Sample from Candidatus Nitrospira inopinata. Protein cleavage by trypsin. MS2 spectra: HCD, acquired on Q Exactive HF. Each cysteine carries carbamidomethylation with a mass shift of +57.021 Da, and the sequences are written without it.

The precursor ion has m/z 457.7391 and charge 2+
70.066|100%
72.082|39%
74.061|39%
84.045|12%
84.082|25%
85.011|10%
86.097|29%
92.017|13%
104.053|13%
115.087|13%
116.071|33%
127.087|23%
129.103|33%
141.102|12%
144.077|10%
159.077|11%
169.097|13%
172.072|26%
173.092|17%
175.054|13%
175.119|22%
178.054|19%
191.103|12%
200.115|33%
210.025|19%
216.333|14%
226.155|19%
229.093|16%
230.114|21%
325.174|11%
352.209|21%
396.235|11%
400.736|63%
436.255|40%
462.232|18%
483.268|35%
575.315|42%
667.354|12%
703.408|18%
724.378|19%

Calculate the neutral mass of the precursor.
The calculation (m/z − 1.00728) × 2 returns 913.464 Da.

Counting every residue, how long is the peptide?
It has 9 residues.

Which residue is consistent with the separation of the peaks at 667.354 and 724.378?
A difference of 57.024 is observed; it matches glycine (G), residue mass 57.021.

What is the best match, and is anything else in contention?
[Carbamyl]-RPVSPSGTA - very likely

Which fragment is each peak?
{"imm P": 70.066, "imm V": 72.082, "imm T": 74.061, "y2-18": 173.092, "y2": 191.103, "b1": 200.115, "y3-18": 230.114, "b6-18^2": 325.174, "b3": 396.235, "b4": 483.268, "b6": 667.354, "b7": 724.378}

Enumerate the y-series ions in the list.
y2.

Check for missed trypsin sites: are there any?
No missed cleavages.

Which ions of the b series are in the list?
b1, b3, b4, b6 and b7.